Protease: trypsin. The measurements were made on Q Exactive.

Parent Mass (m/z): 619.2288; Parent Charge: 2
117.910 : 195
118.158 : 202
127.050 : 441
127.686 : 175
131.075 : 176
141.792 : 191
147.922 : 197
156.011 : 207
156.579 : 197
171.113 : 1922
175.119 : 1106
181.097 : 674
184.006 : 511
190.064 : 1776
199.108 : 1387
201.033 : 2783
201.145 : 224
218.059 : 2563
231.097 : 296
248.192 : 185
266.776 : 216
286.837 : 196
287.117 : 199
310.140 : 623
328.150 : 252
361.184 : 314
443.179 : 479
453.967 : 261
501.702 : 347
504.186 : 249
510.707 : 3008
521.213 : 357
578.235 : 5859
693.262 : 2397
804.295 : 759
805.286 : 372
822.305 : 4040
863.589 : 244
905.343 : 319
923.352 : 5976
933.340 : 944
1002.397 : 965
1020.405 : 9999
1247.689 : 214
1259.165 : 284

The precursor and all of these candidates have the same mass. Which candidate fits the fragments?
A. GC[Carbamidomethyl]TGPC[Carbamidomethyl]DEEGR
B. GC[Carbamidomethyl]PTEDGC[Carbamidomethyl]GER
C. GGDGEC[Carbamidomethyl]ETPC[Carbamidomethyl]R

B

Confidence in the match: 90%
Matched peaks: int. PT-CO at 171.11, y1 at 175.12, int. PT-H2O at 181.10, a2 at 190.06, int. PT at 199.11, b2 at 218.06, int. TE at 231.10, a3 at 287.12, int. PTE-H2O at 310.14, int. PTE at 328.15, y3 at 361.18, int. PTED at 443.18, y9-H2O²⁺ at 501.70, y4-NH3 at 504.19, y9²⁺ at 510.71, y4 at 521.21, y5 at 578.24, y6 at 693.26, y7-H2O at 804.30, y7-NH3 at 805.29, y7 at 822.31, y8-H2O at 905.34, y8 at 923.35, y9-H2O at 1002.40, y9 at 1020.41